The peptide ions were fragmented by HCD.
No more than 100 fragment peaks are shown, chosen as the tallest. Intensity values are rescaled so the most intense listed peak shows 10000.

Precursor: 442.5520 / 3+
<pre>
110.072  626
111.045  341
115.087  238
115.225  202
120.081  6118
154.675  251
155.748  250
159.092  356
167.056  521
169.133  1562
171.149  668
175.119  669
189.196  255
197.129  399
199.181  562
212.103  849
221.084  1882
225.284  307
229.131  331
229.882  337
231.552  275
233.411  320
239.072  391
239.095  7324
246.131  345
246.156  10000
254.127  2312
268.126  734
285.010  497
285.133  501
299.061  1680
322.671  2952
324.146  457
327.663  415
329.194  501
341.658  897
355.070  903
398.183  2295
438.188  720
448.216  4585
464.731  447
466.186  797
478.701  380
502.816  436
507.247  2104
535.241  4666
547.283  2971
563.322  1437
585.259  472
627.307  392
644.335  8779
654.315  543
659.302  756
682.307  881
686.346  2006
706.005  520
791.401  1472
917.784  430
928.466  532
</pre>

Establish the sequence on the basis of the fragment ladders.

For the precursor at m/z 442.5520 in charge state 3+, the neutral mass is 1324.634 Da.

From the C-terminus, the y series, with water plus one proton (19.018) as its origin:
y1 175.119: +156.101 = R
y2 246.156: +71.037 = A
y4 448.216: +202.060 = tentatively A + M, or D + S, order unknown
y5 547.283: +99.067 = V
y6 644.335: +97.052 = P
y7 791.401: +147.066 = F
y8 928.466: +137.065 = H
What remains between the final y ion and the whole peptide (MH+)? 397.18 = a gap (residues unknown)

b fragments, read from the N-terminus, starting with one proton (1.007):
b2 212.103: +211.096 = tentatively N + P, order unknown
b3 398.183: +186.080 = W
b4 535.241: +137.058 = H
b5 682.307: +147.066 = F

Together the steps give <211.096>WHFPV<202.060>AR, with each open stretch written as its mass.

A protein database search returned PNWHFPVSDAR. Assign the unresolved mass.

PN accounts for the 211.096 gap (calc. 211.096).
SD accounts for the 202.060 gap (calc. 202.059).
Its calculated mass is 1324.631 Da, and the precursor gives 1324.634.

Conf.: firm
Peak labels: imm(H) = 110.072 | imm(F) = 120.081 | imm(W) = 159.092 | int PV-CO = 169.133 | y1 = 175.119 | int PV = 197.129 | b2 = 212.103 | y2-NH3 = 229.131 | y2 = 246.156 | b4²⁺ = 268.126 | int HF = 285.133 | y6²⁺ = 322.671 | int WH = 324.146 | b5²⁺ = 341.658 | b3 = 398.183 | int NWH = 438.188 | y4 = 448.216 | y8²⁺ = 464.731 | a4 = 507.247 | b4 = 535.241 | y5 = 547.283 | int NWHF = 585.259 | y6-NH3 = 627.307 | y6 = 644.335 | a5 = 654.315 | b5 = 682.307 | y7 = 791.401 | y8 = 928.466